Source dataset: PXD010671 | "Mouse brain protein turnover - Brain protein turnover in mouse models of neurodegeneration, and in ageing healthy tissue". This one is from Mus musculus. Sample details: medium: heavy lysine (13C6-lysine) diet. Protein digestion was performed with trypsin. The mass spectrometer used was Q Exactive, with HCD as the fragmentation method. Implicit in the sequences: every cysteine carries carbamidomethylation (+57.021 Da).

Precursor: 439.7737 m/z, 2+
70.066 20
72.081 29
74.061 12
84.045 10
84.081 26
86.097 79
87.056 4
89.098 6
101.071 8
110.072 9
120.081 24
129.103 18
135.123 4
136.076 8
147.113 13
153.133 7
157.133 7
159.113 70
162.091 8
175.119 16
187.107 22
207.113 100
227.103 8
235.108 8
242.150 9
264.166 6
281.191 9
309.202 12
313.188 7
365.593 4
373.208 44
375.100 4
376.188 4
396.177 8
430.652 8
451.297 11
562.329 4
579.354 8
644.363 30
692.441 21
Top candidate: SVLQAVQK(+6)
Reliability: weak
Alternative assignments: SVIQAVQK(+6), weak
Matched peaks under the best match: imm. V (72.081); imm. Q-NH3 (84.045); imm. L/I (86.097); imm. Q (101.071); y1-H2O (135.123); y1 (153.133); a2 (159.113); b2 (187.107); y2-NH3 (264.166); y2 (281.191); int(LQA) (313.188); y4 (451.297); y5-NH3 (562.329); y5 (579.354); y6 (692.441)